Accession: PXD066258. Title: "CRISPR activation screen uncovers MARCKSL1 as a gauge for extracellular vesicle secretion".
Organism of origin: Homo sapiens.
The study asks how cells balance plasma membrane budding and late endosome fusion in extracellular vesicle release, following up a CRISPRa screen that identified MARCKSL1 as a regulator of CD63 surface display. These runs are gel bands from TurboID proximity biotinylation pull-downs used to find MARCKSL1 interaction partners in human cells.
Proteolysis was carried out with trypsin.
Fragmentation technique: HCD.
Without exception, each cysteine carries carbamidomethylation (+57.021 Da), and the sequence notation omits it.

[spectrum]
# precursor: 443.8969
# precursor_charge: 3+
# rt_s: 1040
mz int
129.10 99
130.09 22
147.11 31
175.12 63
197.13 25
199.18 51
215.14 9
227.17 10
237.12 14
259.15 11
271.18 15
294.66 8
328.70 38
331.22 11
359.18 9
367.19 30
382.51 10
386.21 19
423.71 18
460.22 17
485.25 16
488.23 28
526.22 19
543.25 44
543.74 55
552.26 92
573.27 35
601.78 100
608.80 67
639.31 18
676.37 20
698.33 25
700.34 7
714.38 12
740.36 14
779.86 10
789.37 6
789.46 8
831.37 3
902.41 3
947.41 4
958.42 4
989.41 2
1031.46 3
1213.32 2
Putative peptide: LLQEEEQERR - near certain
Modifications: none | Calculated mass: 1328.6684 Da | Precursor error: +0.3 ppm | Explained intensity: 42% | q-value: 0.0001 | Protein's organism: Homo sapiens | Measured neutral mass: 1328.669 Da
Peak labels: 175.12 (y1 +R), 331.22 (y2 +R), 294.66 (y4++ +QE), 359.18 (y5++ +E), 423.71 (y6++ +E), 488.23 (y7++ +E), 552.26 (y8++ +Q), 608.80 (y9++ +L), 227.17 (b2 +LL), 700.34 (y5-NH3), 958.42 (y7-NH3), 543.25 (y8-H2O++), 543.74 (y8-NH3++), 199.18 (a2)